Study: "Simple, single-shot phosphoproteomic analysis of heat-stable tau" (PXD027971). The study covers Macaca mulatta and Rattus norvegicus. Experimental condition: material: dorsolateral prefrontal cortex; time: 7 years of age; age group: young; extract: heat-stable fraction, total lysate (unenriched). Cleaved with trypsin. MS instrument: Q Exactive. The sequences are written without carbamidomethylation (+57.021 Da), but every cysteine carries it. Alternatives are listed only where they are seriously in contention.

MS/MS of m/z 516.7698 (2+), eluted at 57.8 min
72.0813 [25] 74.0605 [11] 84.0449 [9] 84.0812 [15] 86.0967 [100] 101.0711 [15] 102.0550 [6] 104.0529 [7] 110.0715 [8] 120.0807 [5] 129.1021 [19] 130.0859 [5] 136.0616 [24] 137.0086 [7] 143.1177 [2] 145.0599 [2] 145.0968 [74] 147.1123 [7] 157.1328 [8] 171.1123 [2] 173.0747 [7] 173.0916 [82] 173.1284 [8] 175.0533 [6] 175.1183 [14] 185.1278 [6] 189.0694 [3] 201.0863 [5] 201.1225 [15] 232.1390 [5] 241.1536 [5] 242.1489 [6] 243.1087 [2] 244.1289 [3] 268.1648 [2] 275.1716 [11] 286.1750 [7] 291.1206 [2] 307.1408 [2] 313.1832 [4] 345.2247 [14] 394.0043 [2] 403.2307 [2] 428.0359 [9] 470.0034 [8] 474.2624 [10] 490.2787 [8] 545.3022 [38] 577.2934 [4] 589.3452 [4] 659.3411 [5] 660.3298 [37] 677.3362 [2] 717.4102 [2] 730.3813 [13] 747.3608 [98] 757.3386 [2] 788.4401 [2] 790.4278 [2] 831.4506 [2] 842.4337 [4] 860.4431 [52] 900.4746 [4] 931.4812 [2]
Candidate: TALSDAELGR
Reliability: confident, 99%
Elemental formula: C42H73N13O17
Monoisotopic mass: 1031.5247 Da
Error: +0.3 ppm
Bond coverage: 9 of 9
Precursor neutral mass: 1031.525 Da
Stretches of unproven order: none
Peak identities:
m/z 74.0605: a1
m/z 84.0449: imm(E-H2O)
m/z 86.0967: imm(L/I)
m/z 102.0550: imm(E)
m/z 143.1177: int. LG-CO
m/z 145.0968: a2
m/z 157.1328: int. AL-CO
m/z 171.1123: int. LG
m/z 173.0916: b2
m/z 173.1284: int. LS-CO
m/z 175.1183: y1
m/z 185.1278: int. AL
m/z 201.0863: int. AE
m/z 201.1225: int. LS
m/z 232.1390: y2
m/z 268.1648: b3-H2O
m/z 286.1750: b3
m/z 345.2247: y3
m/z 474.2624: y4
m/z 545.3022: y5
m/z 660.3298: y6
m/z 747.3608: y7
m/z 842.4337: y8-H2O
m/z 860.4431: y8
m/z 931.4812: y9